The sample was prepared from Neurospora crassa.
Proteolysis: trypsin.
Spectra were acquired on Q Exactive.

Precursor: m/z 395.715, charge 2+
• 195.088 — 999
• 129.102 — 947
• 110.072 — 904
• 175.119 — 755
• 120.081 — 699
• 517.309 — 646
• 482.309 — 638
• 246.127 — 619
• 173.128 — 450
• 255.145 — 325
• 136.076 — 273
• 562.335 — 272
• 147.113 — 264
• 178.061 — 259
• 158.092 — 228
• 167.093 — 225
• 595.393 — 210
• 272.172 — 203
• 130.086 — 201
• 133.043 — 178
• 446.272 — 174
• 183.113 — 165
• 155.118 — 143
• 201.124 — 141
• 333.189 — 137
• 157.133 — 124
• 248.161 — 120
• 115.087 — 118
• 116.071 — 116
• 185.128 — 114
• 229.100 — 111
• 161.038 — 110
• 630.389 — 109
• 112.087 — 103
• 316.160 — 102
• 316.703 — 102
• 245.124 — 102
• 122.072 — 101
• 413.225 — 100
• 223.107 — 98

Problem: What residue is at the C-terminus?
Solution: R, that is, arginine.

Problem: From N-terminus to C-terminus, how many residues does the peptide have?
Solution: The peptide has 7 residues.

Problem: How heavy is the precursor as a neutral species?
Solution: 789.415 Da, found by subtracting 1.00728 from the m/z and multiplying the difference by 2.

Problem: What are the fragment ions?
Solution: 175.119 [y1+] | 333.189 [y3+] | 446.272 [y4+] | 517.309 [y5+] | 630.389 [y6+] | 158.092 [y1-NH3+] | 245.124 [y2-NH3+] | 316.160 [y3-NH3+] | 133.043 [a1+] | 246.127 [a2+] | 112.087 [imm. R-NH3]

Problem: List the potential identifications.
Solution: C[+57.0215]LALASR - secure, 99%